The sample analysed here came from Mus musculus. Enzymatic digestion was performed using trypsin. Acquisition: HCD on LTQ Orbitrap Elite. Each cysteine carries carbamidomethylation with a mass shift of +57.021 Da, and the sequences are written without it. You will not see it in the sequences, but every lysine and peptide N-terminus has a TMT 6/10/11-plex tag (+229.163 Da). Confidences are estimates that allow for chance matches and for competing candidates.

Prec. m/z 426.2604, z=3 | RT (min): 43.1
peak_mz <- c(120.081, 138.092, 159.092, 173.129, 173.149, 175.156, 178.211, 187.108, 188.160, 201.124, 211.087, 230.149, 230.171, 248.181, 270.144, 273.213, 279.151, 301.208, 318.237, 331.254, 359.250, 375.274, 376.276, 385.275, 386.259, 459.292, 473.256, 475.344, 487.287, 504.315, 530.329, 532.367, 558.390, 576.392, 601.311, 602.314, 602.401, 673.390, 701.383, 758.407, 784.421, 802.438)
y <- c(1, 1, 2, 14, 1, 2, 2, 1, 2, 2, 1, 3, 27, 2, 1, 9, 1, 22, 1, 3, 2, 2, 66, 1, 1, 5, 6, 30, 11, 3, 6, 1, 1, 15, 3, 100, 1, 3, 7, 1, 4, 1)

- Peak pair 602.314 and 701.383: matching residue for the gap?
  Observed difference: 99.069. Matching residue: valine (V). Residue mass: 99.068.

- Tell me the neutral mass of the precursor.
  Taking the proton mass 1.00728 off the m/z and then multiplying by 3 gives 1275.759 Da.

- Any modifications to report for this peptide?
  No reportable modification.

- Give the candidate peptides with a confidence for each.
  AWDVTVK
Conf.: firm, 99%

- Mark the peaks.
    159.092 immonium W
  173.129 internal-VT-CO
  201.124 internal-VT
  230.171 intact tag
  273.213 a1
  301.208 b1
  359.250 y1-NH3
  376.276 y1
  459.292 a2
  475.344 y2
  487.287 b2
  576.392 y3
  602.314 b3
  673.390 a4
  701.383 b4
  784.421 b5-H2O
  802.438 b5

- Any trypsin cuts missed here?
  Zero.